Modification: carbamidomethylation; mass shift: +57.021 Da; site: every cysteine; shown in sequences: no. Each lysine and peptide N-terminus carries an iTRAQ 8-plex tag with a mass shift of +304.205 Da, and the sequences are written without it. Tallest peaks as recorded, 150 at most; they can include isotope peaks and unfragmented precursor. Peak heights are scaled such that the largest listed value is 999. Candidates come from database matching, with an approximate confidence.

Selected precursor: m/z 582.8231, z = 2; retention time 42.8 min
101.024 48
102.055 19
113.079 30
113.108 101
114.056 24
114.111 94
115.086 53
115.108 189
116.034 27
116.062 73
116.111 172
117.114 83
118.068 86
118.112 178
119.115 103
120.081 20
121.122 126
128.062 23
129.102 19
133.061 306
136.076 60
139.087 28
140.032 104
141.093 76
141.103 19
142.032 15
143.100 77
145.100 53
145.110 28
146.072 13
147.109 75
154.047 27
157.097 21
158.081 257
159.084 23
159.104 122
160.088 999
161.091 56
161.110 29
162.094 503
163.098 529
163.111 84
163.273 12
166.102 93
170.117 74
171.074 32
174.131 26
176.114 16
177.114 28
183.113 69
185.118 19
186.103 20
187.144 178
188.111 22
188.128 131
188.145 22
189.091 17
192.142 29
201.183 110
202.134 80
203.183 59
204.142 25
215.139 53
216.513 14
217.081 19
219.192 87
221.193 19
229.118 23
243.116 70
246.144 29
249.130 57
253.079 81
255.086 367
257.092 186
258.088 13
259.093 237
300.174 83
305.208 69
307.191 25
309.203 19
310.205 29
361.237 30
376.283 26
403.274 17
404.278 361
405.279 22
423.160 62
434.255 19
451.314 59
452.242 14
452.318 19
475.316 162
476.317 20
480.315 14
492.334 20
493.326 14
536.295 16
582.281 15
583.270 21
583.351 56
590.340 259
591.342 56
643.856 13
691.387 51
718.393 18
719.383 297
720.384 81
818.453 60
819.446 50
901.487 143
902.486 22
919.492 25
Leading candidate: VAN(+0.98)EVTLN
Reliability: 99%
Lower-ranked matches: none in contention
Modifications: deamidation on N3; Calculated mass: 1163.6341 Da; Bonds covered: 7 of 7; Order taken from the database: none
Assignments: 102.055 -> immonium E, 113.108 -> reporter ion, 114.111 -> reporter ion, 115.108 -> reporter ion, 116.111 -> reporter ion, 117.114 -> reporter ion, 118.112 -> reporter ion, 119.115 -> reporter ion, 121.122 -> reporter ion, 133.061 -> y1, 229.118 -> y2-NH3, 246.144 -> y2, 305.208 -> intact tag, 376.283 -> a1, 404.278 -> b1, 405.279 -> b1 isotope, 475.316 -> b2, 476.317 -> b2 isotope, 590.340 -> b3, 591.342 -> b3 isotope, 691.387 -> a4, 719.383 -> b4, 720.384 -> b4 isotope, 818.453 -> b5, 901.487 -> b6-H2O, 902.486 -> b6-H2O isotope, 919.492 -> b6

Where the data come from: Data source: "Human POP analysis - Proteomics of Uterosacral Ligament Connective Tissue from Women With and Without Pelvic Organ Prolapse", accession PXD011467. Taxonomy: Homo sapiens. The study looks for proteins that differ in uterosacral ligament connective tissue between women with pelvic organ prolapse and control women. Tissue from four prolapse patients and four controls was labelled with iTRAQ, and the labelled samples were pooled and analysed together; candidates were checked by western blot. The sample: material: uterosacral ligament connective tissue. The proteins were cleaved with trypsin. MS instrument: Q Exactive.